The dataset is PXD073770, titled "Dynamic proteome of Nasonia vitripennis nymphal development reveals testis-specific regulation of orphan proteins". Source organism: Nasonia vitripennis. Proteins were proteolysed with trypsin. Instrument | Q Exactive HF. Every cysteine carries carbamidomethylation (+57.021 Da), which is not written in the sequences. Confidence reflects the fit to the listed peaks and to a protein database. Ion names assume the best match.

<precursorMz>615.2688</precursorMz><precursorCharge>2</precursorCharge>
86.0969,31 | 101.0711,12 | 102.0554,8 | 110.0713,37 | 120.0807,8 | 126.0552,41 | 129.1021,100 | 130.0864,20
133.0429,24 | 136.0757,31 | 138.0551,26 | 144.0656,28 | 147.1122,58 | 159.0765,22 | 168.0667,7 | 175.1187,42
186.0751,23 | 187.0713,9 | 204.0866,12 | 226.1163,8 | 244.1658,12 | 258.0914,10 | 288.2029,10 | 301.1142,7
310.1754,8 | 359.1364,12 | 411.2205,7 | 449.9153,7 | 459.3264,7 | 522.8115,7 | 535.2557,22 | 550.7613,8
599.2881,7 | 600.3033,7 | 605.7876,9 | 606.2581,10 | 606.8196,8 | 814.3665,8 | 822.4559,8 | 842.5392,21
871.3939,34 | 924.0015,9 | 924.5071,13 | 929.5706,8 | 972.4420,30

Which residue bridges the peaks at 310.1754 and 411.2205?
Gap: 101.0451 | Match: threonine (T) | Residue mass: 101.0477

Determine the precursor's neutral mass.
That works out to 1228.523 Da: (m/z − 1.00728) × 2.

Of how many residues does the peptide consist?
A total of 11 residues.

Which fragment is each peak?
ion	m/z
y1 +K	147.11
y2 +Y	310.18
y3 +T	411.22
y7	814.37
y8 +G	871.39
y9 +T	972.44
y10^2 +P	535.26
b2 +CP	258.09
b3 +T	359.14
y1-H2O	129.10
y1-NH3	130.09
a1	133.04
p-H2O^2	606.26
Imm-Y	136.08

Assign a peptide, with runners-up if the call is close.
CPTGGNMTTYK
Confidence in the match: 99%

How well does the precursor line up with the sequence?
The calculated m/z comes out at 615.2681, for an error of +1.1 ppm.